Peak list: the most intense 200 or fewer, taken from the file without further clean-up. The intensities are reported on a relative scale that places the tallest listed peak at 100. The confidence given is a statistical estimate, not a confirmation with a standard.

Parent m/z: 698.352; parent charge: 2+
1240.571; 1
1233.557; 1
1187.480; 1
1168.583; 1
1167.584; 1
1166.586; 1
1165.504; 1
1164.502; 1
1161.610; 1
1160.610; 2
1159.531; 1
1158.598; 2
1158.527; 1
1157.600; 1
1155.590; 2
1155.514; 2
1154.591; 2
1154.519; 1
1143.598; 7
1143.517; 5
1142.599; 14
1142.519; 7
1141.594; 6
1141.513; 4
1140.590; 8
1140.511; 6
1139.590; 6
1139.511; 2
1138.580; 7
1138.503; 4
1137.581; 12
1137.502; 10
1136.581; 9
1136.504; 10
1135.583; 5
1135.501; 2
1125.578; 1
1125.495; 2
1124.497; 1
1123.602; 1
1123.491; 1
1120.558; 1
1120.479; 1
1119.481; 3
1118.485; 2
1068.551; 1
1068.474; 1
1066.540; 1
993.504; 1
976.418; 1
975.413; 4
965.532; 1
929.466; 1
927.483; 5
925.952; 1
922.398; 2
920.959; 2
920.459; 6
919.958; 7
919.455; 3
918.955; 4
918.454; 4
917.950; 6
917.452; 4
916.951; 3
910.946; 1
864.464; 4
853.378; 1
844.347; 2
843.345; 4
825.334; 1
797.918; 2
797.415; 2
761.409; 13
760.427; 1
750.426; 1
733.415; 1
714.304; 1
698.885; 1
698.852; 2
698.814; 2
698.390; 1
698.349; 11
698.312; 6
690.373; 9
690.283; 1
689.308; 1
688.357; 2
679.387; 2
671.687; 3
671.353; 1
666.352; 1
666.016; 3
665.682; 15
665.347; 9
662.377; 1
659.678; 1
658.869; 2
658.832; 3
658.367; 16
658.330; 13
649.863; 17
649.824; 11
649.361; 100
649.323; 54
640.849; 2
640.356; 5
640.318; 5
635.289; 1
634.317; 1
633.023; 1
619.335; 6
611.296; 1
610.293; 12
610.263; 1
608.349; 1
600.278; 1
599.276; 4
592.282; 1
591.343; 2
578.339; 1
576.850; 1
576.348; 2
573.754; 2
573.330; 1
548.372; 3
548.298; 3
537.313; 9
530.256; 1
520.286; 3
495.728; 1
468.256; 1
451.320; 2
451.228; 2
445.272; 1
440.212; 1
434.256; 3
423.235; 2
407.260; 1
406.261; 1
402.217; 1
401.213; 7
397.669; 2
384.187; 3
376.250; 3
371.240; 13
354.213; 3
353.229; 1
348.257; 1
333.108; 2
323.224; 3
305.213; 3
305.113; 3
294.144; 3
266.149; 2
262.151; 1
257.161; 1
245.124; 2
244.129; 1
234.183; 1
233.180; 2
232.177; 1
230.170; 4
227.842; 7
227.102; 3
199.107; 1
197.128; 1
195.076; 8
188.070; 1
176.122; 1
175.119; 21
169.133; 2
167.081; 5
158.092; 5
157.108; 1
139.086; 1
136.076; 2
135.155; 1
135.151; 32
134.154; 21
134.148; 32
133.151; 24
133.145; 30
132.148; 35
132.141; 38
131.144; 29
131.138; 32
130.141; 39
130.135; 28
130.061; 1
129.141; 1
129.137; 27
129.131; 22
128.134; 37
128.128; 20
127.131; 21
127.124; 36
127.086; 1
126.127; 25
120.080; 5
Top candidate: (+304.21)-ENAAAPS(+79.97)PVR (prob. 0.99)
Modified residues: a TMTpro tag on the N-terminus and phosphorylation on S7; Bonds covered: 7 of 9; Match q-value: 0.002; Protein match: Paralemmin-1 (PALM, O75781); Taxon: Homo sapiens; Measured neutral mass: 1394.689 Da; Stretches of unproven order: P6-S7, P8-V9
Fragment matches: 126.13 tag reporter | 127.12 tag reporter | 127.13 tag reporter | 128.13 tag reporter | 128.13 tag reporter | 129.13 tag reporter | 129.14 tag reporter | 129.14 tag reporter | 130.14 tag reporter | 130.14 tag reporter | 131.14 tag reporter | 131.14 tag reporter | 132.14 tag reporter | 132.15 tag reporter | 133.15 tag reporter | 133.15 tag reporter | 134.15 tag reporter | 134.15 tag reporter | 135.15 tag reporter | 135.16 tag reporter | 157.11 y1-H2O | 158.09 y1-NH3 | 175.12 y1 | 176.12 y1 iso1 | 257.16 y2-NH3 | 305.21 intact tag | 353.23 y3-H2O | 354.21 y3-NH3 | 371.24 y3 | 406.26 a1 | 434.26 b1 | 537.31 y5-H3PO4 | 548.30 b2 | 591.34 a3 | 608.35 y6-H3PO4 | 619.34 b3 | 635.29 y5 | 649.36 precursor-H3PO4++ | 649.86 precursor-H3PO4++ iso1 | 662.38 a4 | 679.39 y7-H3PO4 | 690.37 b4 | 698.35 precursor++ | 698.85 precursor++ iso1 | 733.42 a5 | 750.43 y8-H3PO4 | 761.41 b5 | 864.46 y9-H3PO4 | 927.48 b7-H3PO4 | 1123.60 b9-H3PO4

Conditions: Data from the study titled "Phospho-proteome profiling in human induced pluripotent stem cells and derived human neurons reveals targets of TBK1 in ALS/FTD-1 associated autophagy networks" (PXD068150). This one is from Homo sapiens. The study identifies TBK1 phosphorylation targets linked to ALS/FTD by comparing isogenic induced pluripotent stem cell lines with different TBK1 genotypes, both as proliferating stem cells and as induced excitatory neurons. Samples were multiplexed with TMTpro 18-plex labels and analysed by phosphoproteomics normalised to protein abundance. Conditions of this sample: method: TMTpro 18-plex, Orbitrap HCD MS2. The protease used was trypsin. Note that fragmentation was by HCD.